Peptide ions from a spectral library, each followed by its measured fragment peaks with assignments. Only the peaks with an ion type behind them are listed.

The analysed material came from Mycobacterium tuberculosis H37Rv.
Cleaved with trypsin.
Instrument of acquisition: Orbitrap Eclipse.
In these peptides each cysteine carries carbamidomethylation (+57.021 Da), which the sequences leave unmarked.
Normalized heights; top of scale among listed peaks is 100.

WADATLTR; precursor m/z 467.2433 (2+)
158.0959 <18> "y1-NH3"
159.0926 <64> "W immonium"
175.1197 <39> "y1"
230.1301 <19> "a2"
259.1409 <10> "y2-NH3"
276.1686 <8> "y2"
389.2528 <12> "y3"
490.3000 <21> "y4"
561.3396 <62> "y5"
658.3500 <17> "y6-H2O"
676.3664 <100> "y6"
747.4041 <79> "y7"
ID confidence: secure

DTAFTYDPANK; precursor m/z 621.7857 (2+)
120.0809 <50> "F immonium"
129.1023 <17> "y1-H2O"
136.0759 <16> "Y immonium"
189.0873 <18> "a2"
199.0712 <76> "b2-H2O"
217.0818 <18> "b2"
261.1580 <35> "y2"
270.1089 <44> "b3-H2O"
332.1922 <11> "y3"
429.2473 <100> "y4"
544.2734 <15> "y5"
707.3382 <20> "y6"
808.3854 <37> "y7"
955.4550 <32> "y8"
1026.4926 <13> "y9"
ID confidence: secure

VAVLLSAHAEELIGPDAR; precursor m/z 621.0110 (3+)
110.0711 <30> "H immonium"
143.1177 <44> "a2"
171.1129 <40> "b2"
175.1189 <38> "y1"
185.1652 <29> "int(VL-CO)"
201.1235 <48> "int(LS)"
209.1024 <15> "int(AH)"
213.1601 <18> "int(VL)"
246.1562 <72> "y2"
270.1810 <26> "b3"
458.2384 <29> "y4"
515.2590 <100> "y5"
604.3104 <39> "y11++"
628.3449 <43> "y6"
683.3389 <20> "y13++"
739.8904 <18> "y14++"
796.4313 <49> "y15++"
845.9606 <39> "y16++"
870.4712 <15> "y8"
881.4754 <42> "y17++"
999.5214 <37> "y9"
1070.5441 <49> "y10"
1120.5891 <35> "b11"
1233.6860 <15> "b12"
1234.6982 <18> "b12 isotope"
ID confidence: secure

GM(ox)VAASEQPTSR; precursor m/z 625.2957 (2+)
175.1188 <16> "y1"
205.0641 <66> "b2"
304.1325 <35> "b3"
347.1767 <12> "a4"
375.1702 <15> "b4"
460.2537 <39> "y4"
588.3103 <34> "y5"
717.3528 <19> "y6"
804.3850 <74> "y7"
875.4242 <100> "y8"
946.4574 <96> "y9"
1045.5245 <47> "y10"
ID confidence: secure